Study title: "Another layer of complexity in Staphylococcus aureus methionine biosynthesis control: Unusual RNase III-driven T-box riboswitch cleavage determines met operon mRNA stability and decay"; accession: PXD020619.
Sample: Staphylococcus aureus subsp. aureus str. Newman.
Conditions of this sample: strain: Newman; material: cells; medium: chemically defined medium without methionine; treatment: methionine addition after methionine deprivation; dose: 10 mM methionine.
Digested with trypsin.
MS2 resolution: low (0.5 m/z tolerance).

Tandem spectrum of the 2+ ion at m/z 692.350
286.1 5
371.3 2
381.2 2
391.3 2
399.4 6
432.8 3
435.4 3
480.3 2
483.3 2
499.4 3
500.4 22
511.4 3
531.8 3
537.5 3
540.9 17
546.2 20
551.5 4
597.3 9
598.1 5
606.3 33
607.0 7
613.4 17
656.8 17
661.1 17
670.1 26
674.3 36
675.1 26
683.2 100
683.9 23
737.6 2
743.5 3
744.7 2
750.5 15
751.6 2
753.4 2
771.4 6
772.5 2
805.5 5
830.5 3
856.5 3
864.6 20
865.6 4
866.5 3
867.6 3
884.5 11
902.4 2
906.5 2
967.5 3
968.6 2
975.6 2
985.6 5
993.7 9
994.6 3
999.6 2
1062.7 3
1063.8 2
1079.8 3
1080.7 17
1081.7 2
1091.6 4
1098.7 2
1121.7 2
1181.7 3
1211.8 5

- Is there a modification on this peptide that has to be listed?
  Yes, report a heavy SILAC label on R12.

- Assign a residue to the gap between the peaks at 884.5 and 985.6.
  Delta = 101.1; match: threonine (T) (residue mass 101.0).

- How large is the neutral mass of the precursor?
  Computed: 1382.685 Da. Method: (m/z − 1.00728) × 2.

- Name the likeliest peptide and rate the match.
  ATMSENHLTLTR(+10) - 0.99

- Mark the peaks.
  391.3  b4+
399.4  y3+
432.8  y7++
483.3  y4-NH3+
500.4  y4+
540.9  y9++ or b10-H2O++
597.3  y10-H2O++
606.3  y10++
613.4  y5+
656.8  y11++
683.2  prec-H2O++
743.5  a7+
750.5  y6+
751.6  y6+ iso1
753.4  b7-H2O+
771.4  b7+
772.5  b7+ iso1
856.5  a8+
864.6  y7+
865.6  y7+ iso1
867.6  b8-NH3+
884.5  b8+
967.5  b9-H2O+
975.6  y8-H2O+
985.6  b9+
993.7  y8+
994.6  y8+ iso1
1062.7  y9-H2O+
1063.8  y9-H2O+ iso1
1080.7  y9+
1098.7  b10+
1181.7  b11-H2O+
1211.8  y10+

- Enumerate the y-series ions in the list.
  y3, y4, y5, y6, y7, y8, y9, y10 and y11.

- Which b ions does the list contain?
  b4, b7, b8, b9 and b10.

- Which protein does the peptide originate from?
  N-acetyltransferase family protein (NWMN_2596, A0A0H3KAT2), residues 219 to 230.